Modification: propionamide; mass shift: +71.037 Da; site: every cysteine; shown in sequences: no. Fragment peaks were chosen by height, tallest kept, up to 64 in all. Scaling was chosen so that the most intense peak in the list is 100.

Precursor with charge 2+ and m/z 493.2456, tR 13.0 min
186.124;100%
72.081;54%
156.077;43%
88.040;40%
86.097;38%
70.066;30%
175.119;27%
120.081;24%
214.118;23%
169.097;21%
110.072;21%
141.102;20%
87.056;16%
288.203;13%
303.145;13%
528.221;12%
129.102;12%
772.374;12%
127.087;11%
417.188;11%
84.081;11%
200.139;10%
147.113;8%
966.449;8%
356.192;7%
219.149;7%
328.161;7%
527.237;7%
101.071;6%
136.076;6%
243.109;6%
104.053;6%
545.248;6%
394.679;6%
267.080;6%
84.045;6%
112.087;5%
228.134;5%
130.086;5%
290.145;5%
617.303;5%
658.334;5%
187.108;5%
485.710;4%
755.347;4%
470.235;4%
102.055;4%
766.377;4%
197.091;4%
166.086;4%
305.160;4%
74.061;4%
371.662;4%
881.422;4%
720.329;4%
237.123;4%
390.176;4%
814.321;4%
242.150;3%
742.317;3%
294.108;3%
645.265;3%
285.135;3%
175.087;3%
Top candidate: NVNIQNFH, probability 99%
Molecular formula: C43H64N14O13
Monoisotopic mass: 984.4777 Da
Precursor error: -1.1 ppm
Precursor neutral mass: 984.477 Da
Marked peaks: imm V at 72.081 | imm Q-NH3 at 84.045 | imm L/I at 86.097 | a(1) at 87.056 | imm Q at 101.071 | imm H at 110.072 | imm F at 120.081 | y(1) at 156.077 | a(2) at 186.124 | b(2)-NH3 at 197.091 | int NI-CO at 200.139 | b(2) at 214.118 | int NI at 228.134 | int IQ at 242.150 | int QN at 243.109 | y(2)-H2O at 285.135 | y(2) at 303.145 | b(3) at 328.161 | int NIQ at 356.192 | int QNF at 390.176 | y(3) at 417.188 | int NIQN at 470.235 | y(4)-H2O at 527.237 | y(4)-NH3 at 528.221 | y(4) at 545.248 | y(5) at 658.334 | y(6)-NH3 at 755.347 | y(6) at 772.374

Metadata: The sample analysed here came from Homo sapiens. Experimental condition: material: cerebral thrombus; clinical group: acute ischemic stroke with large vessel occlusion; treatment: mechanical thrombectomy; extract: gel portion 130-40 kDa, in-gel tryptic digest. The digesting enzyme was trypsin. Instrument used: Q Exactive. Fragmentation used: HCD.